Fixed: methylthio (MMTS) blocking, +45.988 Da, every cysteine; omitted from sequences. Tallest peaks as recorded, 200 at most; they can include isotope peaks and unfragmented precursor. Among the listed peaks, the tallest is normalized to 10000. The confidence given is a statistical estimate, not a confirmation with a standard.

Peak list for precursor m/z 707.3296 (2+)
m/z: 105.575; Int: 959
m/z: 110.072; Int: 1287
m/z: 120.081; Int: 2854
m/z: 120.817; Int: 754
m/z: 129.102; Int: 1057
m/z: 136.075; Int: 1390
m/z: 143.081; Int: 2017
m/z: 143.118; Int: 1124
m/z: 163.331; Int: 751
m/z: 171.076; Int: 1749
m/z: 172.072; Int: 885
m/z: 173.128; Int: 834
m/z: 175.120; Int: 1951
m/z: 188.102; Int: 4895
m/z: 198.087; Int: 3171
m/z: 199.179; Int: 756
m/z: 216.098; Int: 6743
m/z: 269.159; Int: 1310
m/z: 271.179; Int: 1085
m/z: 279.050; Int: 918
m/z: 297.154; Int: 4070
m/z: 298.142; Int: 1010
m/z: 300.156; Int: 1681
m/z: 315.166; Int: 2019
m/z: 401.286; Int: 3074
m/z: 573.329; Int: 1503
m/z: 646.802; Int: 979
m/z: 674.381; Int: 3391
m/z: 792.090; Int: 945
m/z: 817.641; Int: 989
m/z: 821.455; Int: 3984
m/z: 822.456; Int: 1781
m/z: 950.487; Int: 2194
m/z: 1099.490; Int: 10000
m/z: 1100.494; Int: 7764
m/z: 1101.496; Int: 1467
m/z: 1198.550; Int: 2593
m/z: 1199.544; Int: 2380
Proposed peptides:
#1 NTVCEFTGDILR	99%
Chemical formula: C59H96N16O20S2
Calculated mass: 1412.6428 Da
Share of listed intensity explained: 77%
Bonds covered: 8 of 11
Protein match: V-type proton ATPase subunit B isoform X1 (LOC103514746, A0A3Q0J4U1)
Organism: Diaphorina citri
Order not fixed by the main ion series: N1-T2, G8-D9
Identified fragments:
120.081  immonium F
175.120  y1
188.102  a2
198.087  b2-H2O
216.098  b2
271.179  y2-NH3
297.154  b3-H2O
298.142  b3-NH3
315.166  b3
401.286  y3
573.329  y5
674.381  y6
821.455  y7
822.456  y7 isotope
950.487  y8
1099.490  y9
1100.494  y9 isotope
1101.496  y9 2nd isotope
1198.550  y10
1199.544  y10 isotope

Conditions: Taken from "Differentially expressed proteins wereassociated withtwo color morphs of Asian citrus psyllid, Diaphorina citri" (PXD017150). Origin (species): Diaphorina citri. The protease used was trypsin. Data acquired on Q Exactive.